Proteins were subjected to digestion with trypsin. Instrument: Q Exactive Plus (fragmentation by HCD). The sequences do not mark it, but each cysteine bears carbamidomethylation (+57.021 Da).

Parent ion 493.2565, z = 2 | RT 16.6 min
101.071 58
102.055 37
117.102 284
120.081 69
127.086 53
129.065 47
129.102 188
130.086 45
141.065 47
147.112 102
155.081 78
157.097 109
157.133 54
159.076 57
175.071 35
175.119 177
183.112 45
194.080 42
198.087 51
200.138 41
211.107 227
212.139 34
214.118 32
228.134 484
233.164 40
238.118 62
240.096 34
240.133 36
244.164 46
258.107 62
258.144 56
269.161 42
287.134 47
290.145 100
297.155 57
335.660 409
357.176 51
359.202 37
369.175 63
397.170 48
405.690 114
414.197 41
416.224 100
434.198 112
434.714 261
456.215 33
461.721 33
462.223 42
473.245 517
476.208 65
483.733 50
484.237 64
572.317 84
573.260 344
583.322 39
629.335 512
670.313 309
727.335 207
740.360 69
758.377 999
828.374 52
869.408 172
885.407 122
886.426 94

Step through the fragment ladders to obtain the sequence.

The uncharged mass of the precursor at m/z 493.2565 (2+) is 984.498 Da.

We read the y series from the C-terminus, starting from water plus a proton (19.018):
y1 175.119: +156.101 = R
y3 359.202: +184.083 = perhaps P + S (order unknown)
y4 416.224: +57.022 = G
y5 473.245: +57.021 = G
y6 572.317: +99.072 = V
y7 629.335: +57.018 = G
y8 758.377: +129.042 = E
Going from the last y ion to the whole peptide (MH+): 227.13 = perhaps A + R, or L/I + N, or Q + V (order unknown)

b series, reading in from the N-terminus, initial value a proton (1.007):
b2 228.134: +227.127 = perhaps A + R, or L/I + N, or Q + V (order unknown)
b3 357.176: +129.042 = E
b4 414.197: +57.021 = G

From these steps alone: [227.127 Da]EGVGG[184.083 Da]R.

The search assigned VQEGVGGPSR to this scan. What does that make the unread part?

Gap 227.127 -> VQ (227.127)
Gap 184.083 -> PS (184.085)
The whole peptide comes to 984.499 Da, against 984.498 measured.

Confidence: 99%
Peaks accounted for:
y1	175.119
y3	359.202
y4	416.224
y5	473.245
y6	572.317
y7	629.335
y8	758.377
b2	228.134
b3	357.176
b4	414.197
y5-NH3	456.215
y8-H2O	740.360
y9-NH3	869.408
y9-H2O 2+	434.714
b2-NH3	211.107
b4-NH3	397.170
a2	200.138
int(GP-CO)	127.086
int(GV-CO)	129.102
int(GP)	155.081
int(GV)	157.097
int(GVG)	214.118
int(QE-H2O)	240.096
int(QE)	258.107
immonium Q	101.071
immonium E	102.055